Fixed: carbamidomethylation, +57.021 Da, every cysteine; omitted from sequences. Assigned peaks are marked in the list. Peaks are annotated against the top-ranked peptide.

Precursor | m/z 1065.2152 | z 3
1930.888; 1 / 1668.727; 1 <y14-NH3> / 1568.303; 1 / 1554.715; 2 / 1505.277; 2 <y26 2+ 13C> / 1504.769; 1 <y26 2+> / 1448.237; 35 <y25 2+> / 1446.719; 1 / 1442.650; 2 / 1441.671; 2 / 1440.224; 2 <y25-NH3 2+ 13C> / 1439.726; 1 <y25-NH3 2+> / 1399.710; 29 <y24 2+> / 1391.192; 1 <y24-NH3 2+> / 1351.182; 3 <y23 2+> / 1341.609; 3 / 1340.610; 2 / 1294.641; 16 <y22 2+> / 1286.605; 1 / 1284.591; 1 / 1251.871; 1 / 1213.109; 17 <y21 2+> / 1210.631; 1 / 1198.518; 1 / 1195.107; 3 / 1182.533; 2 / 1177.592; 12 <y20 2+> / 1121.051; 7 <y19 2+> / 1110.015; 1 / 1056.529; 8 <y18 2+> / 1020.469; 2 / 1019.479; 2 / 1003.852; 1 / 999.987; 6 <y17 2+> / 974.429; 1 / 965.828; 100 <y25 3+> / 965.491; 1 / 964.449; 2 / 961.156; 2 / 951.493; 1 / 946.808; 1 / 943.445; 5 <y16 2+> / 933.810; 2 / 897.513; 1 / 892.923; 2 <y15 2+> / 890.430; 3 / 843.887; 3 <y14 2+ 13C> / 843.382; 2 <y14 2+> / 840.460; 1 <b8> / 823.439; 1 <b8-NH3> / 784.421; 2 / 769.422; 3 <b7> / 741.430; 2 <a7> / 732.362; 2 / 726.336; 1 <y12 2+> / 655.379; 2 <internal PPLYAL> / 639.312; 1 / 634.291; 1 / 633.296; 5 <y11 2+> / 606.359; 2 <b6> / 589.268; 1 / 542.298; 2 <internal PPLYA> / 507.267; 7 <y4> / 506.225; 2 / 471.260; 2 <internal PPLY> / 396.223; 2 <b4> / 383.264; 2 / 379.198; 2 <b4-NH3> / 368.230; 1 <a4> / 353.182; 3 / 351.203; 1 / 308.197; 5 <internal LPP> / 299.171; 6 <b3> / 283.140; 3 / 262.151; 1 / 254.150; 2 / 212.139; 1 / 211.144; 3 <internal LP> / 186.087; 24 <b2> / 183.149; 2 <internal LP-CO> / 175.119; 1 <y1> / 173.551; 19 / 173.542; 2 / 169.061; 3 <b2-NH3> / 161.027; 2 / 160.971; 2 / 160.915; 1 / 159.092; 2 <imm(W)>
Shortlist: {"ANLPPLYALELLTVYAWEAGTREDANFR": 0.99}
Molecular formula: C147H221N37O43; Monoisotopic mass: 3192.6244 Da; Cleavages seen: 17 of 27; Protein: 2'-5'-oligoadenylate synthase-like protein 1 (Oasl1, Q8VI94); Neutral mass: 3192.624 Da

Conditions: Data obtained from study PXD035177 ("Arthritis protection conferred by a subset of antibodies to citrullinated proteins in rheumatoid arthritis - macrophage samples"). Taxon: Mus musculus. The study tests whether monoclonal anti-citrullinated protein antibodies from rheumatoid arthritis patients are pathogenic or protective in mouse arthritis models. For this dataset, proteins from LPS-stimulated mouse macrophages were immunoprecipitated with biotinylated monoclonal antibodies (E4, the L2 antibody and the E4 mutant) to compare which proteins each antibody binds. Experimental condition: material: macrophage protein extract; treatment: LPS stimulation overnight; dose: 500 ng/ml LPS; extract: immunoprecipitation with biotinylated monoclonal antibody. Digested with trypsin. Acquired on Orbitrap Fusion Lumos with HCD.